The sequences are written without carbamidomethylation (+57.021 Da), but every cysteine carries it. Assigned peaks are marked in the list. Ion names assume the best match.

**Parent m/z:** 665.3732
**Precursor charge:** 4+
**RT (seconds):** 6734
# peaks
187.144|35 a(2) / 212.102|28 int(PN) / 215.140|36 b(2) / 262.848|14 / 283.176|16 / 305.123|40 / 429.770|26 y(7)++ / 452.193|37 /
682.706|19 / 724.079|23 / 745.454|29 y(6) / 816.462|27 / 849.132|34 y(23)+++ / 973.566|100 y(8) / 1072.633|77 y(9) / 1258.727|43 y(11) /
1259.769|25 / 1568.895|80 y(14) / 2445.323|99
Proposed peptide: LTGM[+15.9949]AFRVPTPNVSVVDLTVRLEK 90%
Mods: oxidation on M4 | Error: +2.3 ppm | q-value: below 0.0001 | Measured neutral mass: 2657.464 Da

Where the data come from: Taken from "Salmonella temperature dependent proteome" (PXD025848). Derived from Salmonella enterica subsp. enterica serovar Typhimurium str. 14028S. Sample conditions: strain: 14028s (NCTC 12023); genotype: wild type; material: whole cell lysate; treatment: growth temperature 20 °C; medium: LB medium. Proteins were cut into peptides with trypsin. MS/MS acquired on Q Exactive.